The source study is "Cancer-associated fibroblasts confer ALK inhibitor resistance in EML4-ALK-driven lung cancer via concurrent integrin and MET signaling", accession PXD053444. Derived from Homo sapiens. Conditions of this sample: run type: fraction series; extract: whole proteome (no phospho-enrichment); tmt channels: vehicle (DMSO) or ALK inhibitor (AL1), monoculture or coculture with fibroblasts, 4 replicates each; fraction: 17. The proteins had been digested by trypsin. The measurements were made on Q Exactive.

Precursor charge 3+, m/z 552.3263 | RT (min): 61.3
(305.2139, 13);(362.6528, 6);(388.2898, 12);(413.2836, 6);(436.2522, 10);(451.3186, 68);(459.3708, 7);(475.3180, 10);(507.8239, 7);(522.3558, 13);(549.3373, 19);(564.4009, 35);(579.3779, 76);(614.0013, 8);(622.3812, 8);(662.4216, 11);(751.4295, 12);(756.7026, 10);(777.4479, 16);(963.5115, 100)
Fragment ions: 451.3186 y1 +K(+304.21); 522.3558 y2 +A; 579.3779 y3 +G; 436.2522 b1 +(+304.21)-M; 549.3373 b2 +L; 662.4216 b3 +L; 777.4479 b4 +D; 963.5115 b6 +GE; 305.2139 tag ion
Assignment: (+304.21)-MLLDGEIGAK(+304.21) (confident, 99%)
Modifications: a TMTpro tag on the N-terminus and a TMTpro tag on K10
Molecular formula: C61[13C]14H129N13[15N]4O21S
Calculated monoisotopic mass: 1653.9621 Da
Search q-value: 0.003
Measured neutral mass: 1653.957 Da
Order not fixed by the main ion series: G5-E6